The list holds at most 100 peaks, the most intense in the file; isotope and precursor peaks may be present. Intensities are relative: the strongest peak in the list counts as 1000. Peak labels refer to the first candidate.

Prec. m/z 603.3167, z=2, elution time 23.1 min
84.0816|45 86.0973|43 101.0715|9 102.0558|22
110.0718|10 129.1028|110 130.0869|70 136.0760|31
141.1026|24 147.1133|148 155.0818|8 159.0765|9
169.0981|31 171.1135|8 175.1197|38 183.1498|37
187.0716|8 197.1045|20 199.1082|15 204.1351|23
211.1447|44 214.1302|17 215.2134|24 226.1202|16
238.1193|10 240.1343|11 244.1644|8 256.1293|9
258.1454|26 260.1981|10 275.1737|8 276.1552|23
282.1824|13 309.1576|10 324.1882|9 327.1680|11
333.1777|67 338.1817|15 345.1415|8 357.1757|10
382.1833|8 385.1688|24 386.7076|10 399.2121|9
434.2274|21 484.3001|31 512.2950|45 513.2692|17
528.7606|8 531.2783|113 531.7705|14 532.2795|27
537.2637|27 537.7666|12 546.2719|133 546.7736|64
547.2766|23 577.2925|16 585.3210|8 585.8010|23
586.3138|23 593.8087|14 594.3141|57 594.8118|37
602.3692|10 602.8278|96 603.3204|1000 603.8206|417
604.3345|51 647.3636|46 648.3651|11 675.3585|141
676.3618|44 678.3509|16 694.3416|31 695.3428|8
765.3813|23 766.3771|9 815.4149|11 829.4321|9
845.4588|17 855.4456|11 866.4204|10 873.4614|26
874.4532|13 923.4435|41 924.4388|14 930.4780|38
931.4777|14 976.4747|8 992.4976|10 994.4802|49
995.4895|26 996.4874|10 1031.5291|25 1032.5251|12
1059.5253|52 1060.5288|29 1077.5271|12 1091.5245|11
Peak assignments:
| m/z | ion |
|---|---|
| 603.3204 | prec++ |
| 603.8206 | prec++ isotope |
| 147.1133 | y1 |
| 675.3585 | b6 |
| 531.2783 | y5 |
| 129.1028 | y1-H2O |
| 130.0869 | y1-NH3 |
| 333.1777 | y3 |
| 594.3141 | prec-H2O++ |
| 1059.5253 | b10 |
| 647.3636 | a6 |
| 512.2950 | b5 |
| 84.0816 | imm(K-NH3) |
| 676.3618 | b6 isotope |
| 86.0973 | imm(L/I) |
| 930.4780 | b9 |
| 594.8118 | prec-H2O++ isotope |
| 484.3001 | a5 |
| 694.3416 | y6 |
| 136.0760 | imm(Y) |
| 1060.5288 | b10 isotope |
| 532.2795 | y5 isotope |
| 873.4614 | b8 |
| 258.1454 | y2-H2O |
| 1031.5291 | a10 |
| 276.1552 | y2 |
| 102.0558 | imm(E) |
| 434.2274 | y4 |
| 197.1045 | b2-NH3 |
| 513.2692 | y5-H2O |
| 845.4588 | a8 |
| 214.1302 | b2 |
| 338.1817 | b6++ |
| 199.1082 | int(PT) |
| 931.4777 | b9 isotope |
| 1032.5251 | a10 isotope |
| 855.4456 | b8-H2O |
| 648.3651 | a6 isotope |
| 386.7076 | b7++ |
| 992.4976 | y9 |
| 238.1193 | int(PTG-H2O) |
| 101.0715 | imm(Q) |
| 399.2121 | b4 |
| 159.0765 | int(TG) |
| 256.1293 | int(PTG) |
| 382.1833 | b4-NH3 |
| 695.3428 | y6 isotope |
| 171.1135 | int(PT-CO) |
| 187.0716 | int(GE) |
Proposed peptides:
* GRGQIYPTGEK: firm, 99%
Intensity explained: 72%
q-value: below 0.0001
Protein: Cytochrome f (petA, D1J7B1)
Protein's organism: Ectocarpus siliculosus
Measured neutral mass: 1204.619 Da
Order taken from the database: G1-R2, G3-Q4

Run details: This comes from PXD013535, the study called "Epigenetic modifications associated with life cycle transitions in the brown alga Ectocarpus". Species: Ectocarpus siliculosus. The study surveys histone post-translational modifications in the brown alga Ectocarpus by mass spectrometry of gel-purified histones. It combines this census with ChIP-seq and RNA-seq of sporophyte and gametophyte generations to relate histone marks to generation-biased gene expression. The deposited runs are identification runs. Conditions of this sample: strain: Ec32; material: histones from isolated nuclei; extract: acid-extracted histones, SDS-PAGE gel band, protease digest. Enzymatic digestion was performed using trypsin. Tandem mass spectra were obtained on Q Exactive HF-X by means of HCD fragmentation.